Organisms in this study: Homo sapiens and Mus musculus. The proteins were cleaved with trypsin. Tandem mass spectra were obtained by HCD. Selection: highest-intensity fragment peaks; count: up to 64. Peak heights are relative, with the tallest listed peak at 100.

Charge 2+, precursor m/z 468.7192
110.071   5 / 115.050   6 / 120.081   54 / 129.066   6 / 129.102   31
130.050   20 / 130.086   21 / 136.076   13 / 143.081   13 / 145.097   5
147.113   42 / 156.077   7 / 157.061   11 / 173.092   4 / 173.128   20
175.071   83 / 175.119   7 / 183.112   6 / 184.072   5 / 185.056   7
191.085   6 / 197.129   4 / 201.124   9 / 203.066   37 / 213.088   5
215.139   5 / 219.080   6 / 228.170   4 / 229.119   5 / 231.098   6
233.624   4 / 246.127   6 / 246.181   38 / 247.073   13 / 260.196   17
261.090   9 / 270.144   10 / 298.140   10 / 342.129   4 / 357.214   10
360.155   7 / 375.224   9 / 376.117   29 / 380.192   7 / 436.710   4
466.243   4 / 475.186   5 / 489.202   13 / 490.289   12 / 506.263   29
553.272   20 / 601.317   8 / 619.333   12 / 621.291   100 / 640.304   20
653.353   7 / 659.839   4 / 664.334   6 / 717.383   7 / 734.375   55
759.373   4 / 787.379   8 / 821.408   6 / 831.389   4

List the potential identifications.
DSLDMEVK
Match probability: 99%

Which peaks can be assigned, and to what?
147.113  y1+
246.181  y2+
375.224  y3+
506.263  y4+
621.291  y5+
734.375  y6+
821.408  y7+
203.066  b2+
129.102  y1-H2O+
130.086  y1-NH3+
228.170  y2-H2O+
357.214  y3-H2O+
185.056  b2-H2O+
298.140  b3-H2O+
175.071  a2+
173.128  internal SL-CO
183.112  internal SL-H2O
201.124  internal SL
219.080  internal DM-CO
229.119  internal LD
247.073  internal DM
261.090  internal ME
360.155  internal LDM
376.117  internal DME
475.186  internal DMEV
489.202  internal LDME
Probable second peptide in the scan: SPRPDSFETEIK, 3+, precursor 469.24. Ions: y2+ 260.196, y4+ 490.289, b5+ 553.272, y5+ 619.333, b6+ 640.304